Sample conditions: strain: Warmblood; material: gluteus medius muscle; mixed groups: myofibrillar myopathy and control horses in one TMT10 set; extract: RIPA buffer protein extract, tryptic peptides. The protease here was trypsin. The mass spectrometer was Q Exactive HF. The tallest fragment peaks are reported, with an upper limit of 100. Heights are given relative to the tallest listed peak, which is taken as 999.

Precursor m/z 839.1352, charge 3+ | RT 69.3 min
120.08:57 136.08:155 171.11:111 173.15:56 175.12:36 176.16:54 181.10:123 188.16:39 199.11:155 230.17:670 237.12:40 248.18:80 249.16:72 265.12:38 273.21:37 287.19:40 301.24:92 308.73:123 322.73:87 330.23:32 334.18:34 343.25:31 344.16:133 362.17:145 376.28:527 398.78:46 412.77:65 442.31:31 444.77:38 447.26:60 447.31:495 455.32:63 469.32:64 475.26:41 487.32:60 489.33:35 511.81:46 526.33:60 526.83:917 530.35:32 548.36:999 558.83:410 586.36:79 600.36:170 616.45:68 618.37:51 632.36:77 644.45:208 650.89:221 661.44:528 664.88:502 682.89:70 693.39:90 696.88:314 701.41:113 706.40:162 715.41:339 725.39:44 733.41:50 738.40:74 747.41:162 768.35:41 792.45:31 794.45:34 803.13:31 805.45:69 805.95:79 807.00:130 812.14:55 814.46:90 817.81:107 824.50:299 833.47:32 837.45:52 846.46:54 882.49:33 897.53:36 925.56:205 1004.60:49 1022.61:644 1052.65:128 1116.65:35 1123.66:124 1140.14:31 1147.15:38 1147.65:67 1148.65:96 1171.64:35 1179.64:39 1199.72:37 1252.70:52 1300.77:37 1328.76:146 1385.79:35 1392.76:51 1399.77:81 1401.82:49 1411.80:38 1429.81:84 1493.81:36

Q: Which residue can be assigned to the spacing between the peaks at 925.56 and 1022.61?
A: The two peaks differ by 97.05; this matches proline (P), residue mass 97.05.

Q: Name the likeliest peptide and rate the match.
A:
1. [TMT6plex]-GK[TMT6plex]PM[Oxidation]LDFETPTYITAK[TMT6plex] - 99%

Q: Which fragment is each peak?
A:
- imm F, 120.08
- imm Y, 136.08
- internal TP-CO, 171.11
- internal TP-H2O, 181.10
- internal TP, 199.11
- tag ion, 230.17
- internal TY-CO, 237.12
- internal TY, 265.12
- b1, 287.19
- b2²⁺, 322.73
- internal PTY-H2O, 344.16
- internal PTY, 362.17
- y1, 376.28
- b4²⁺, 444.77
- y2, 447.31
- internal K[TMT6plex]P, 455.32
- internal PTYI, 475.26
- y7²⁺, 511.81
- y3-H2O, 530.35
- y3, 548.36
- b6²⁺, 558.83
- a2, 616.45
- b7²⁺, 632.36
- b2, 644.45
- y4, 661.44
- b8²⁺, 696.88
- b9-H2O²⁺, 738.40
- b9²⁺, 747.41
- precursor-CH4SO³⁺, 817.81
- y5, 824.50
- precursor-NH3³⁺, 833.47
- b11-H2O²⁺, 837.45
- b11²⁺, 846.46
- y6, 925.56
- y7-H2O, 1004.60
- y7, 1022.61
- b6-CH4SO, 1052.65
- b6, 1116.65
- y8, 1123.66
- b7-CH4SO, 1199.72
- y9, 1252.70
- b8-CH4SO, 1328.76
- b8, 1392.76
- y10, 1399.77
- b9-CH4SO, 1429.81
- b9, 1493.81